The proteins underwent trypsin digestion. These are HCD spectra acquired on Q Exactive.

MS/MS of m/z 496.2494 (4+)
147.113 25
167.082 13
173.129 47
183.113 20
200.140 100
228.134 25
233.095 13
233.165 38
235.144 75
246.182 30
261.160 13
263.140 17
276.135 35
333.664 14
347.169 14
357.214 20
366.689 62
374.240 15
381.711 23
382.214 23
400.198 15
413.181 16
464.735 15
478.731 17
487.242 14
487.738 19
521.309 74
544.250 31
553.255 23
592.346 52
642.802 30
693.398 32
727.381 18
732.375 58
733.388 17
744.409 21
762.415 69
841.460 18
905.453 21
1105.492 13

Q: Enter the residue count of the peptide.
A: Length: 17 residues.

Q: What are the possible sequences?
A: YVHKDETMTPSTAFQVK (99%)

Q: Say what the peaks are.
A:
y1 147.11
int(QV-CO) 200.14
int(QV) 228.13
int(TM) 233.10
a2 235.14
y2 246.18
y4++ 261.16
b2 263.14
int(FQ) 276.14
int(AFQ) 347.17
y3-NH3 357.21
y3 374.24
y7-H2O++ 381.71
b3 400.20
y4 521.31
b9-H2O++ 544.25
b9++ 553.26
y5 592.35
y6 693.40
y7-H2O 762.42
b9 1105.49

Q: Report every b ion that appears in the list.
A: b2, b3 and b9.

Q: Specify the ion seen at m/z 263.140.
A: For m/z 263.140, the assignment is b2: the first 2 residues (YV), charge 1+.

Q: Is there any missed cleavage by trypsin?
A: The missed-cleavage count is 1, with no cut after K4.